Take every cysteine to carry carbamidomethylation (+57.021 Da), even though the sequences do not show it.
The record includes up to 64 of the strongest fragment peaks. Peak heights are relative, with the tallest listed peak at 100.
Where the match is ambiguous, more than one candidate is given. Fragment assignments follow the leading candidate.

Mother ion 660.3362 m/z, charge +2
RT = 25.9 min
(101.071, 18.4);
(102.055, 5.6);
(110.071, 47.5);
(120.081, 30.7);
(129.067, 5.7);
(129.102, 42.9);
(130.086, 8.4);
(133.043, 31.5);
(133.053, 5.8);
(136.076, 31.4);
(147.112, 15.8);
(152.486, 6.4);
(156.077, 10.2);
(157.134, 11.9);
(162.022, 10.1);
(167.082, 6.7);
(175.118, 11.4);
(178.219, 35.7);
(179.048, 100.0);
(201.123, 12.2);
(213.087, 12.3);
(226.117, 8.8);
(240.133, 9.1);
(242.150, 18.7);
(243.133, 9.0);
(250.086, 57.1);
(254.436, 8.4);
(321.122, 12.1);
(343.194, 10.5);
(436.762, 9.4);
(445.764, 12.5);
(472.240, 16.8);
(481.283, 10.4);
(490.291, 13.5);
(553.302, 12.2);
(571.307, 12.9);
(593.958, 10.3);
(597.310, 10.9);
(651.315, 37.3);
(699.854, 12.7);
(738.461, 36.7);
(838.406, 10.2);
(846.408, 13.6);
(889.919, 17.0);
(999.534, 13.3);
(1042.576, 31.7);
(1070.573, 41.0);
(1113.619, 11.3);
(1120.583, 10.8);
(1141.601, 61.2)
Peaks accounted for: 101.071 a1, 133.043 immonium C(cam), 179.048 y1, 250.086 y2, 321.122 y3, 571.307 b11²⁺, 651.315 parent-H2O²⁺, 738.461 b7, 999.534 b9, 1042.576 a10, 1070.573 b10, 1113.619 a11, 1141.601 b11
Proposed peptides:
1. QVRVVGVTCAAC 0.75
Neutral mass: 1318.658 Da

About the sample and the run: The sample: run type: standard; material: synthetic tryptic peptide pool. Instrument = Orbitrap Fusion ETD; fragmentation = HCD. Material: synthetic peptides.